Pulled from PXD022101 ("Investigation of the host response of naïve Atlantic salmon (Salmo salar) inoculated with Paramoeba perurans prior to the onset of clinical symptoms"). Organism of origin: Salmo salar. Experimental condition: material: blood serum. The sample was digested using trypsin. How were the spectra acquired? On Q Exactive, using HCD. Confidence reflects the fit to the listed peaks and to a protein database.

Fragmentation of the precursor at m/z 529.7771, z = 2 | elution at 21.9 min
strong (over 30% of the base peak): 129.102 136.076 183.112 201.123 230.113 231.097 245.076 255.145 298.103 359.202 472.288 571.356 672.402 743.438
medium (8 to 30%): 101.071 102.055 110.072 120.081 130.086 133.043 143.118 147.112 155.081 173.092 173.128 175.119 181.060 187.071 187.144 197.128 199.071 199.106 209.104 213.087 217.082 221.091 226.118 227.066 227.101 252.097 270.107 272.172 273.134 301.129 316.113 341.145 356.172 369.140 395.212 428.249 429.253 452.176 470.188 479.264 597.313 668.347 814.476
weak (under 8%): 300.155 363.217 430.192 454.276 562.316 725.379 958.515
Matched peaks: 175.119 (y1+) | 272.172 (y2+) | 359.202 (y3+) | 472.288 (y4+) | 571.356 (y5+) | 672.402 (y6+) | 743.438 (y7+) | 814.476 (y8+) | 245.076 (b2+) | 316.113 (b3+) | 255.145 (y2-NH3+) | 454.276 (y4-H2O+) | 363.217 (y7-H2O++) | 227.066 (b2-H2O+) | 298.103 (b3-H2O+) | 369.140 (b4-H2O+) | 470.188 (b5-H2O+) | 102.055 (a1+) | 217.082 (a2+)
What it could be:
* EDAATVLSPR (0.99)
Mods: none; Formula: C44H75N13O17; Intensity explained: 39%; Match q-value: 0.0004; Protein: Fibrinogen alpha chain (LOC106578169, A0A1S3N9Y0); Measured neutral mass: 1057.540 Da; Specificity: one end was not made by the enzyme; Order not shown by the fragments: E1-D2